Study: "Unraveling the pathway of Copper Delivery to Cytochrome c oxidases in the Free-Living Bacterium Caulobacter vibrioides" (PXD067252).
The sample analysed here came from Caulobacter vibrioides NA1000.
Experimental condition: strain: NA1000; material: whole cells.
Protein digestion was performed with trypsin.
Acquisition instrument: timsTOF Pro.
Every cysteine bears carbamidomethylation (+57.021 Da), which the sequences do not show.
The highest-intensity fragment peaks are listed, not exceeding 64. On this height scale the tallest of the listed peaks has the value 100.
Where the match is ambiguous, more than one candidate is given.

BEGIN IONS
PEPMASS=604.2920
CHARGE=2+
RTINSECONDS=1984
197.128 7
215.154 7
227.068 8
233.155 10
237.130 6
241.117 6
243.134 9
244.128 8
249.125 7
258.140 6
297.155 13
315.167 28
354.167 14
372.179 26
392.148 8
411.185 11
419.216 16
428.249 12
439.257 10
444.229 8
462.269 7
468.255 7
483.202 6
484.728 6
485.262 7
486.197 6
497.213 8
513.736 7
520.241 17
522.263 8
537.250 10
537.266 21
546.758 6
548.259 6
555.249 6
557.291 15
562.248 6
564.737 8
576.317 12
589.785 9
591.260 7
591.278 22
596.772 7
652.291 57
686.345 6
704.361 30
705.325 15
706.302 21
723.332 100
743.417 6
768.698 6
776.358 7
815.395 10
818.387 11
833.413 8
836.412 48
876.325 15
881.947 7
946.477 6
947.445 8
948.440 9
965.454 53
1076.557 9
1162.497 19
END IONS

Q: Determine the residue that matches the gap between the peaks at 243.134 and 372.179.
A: That is a gap of 129.045, so it matches glutamate (E) (residue mass 129.043).

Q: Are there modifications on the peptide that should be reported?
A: No modifications to list.

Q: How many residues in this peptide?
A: 10 residues.

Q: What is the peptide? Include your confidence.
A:
1) EIELADKFEN (99%)

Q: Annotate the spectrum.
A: b2 = 243.134, int DK = 244.128, int ADK = 315.167, b3-H2O = 354.167, b3 = 372.179, y3-NH3 = 392.148, int LADK = 428.249, b4 = 485.262, y4-NH3 = 520.241, y4 = 537.266, y5 = 652.291, y6-H2O = 705.325, y6-NH3 = 706.302, y6 = 723.332, y7 = 836.412, b8 = 946.477, y8-H2O = 947.445, y8-NH3 = 948.440, y8 = 965.454

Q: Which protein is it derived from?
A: Chaperonin GroEL (groEL, B8H163), residues 59 to 68.

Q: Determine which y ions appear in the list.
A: y4, y5, y6, y7 and y8.

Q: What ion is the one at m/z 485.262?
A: Assignment for m/z 485.262: b4, i.e. the first 4 residues (EIEL), charge 1+.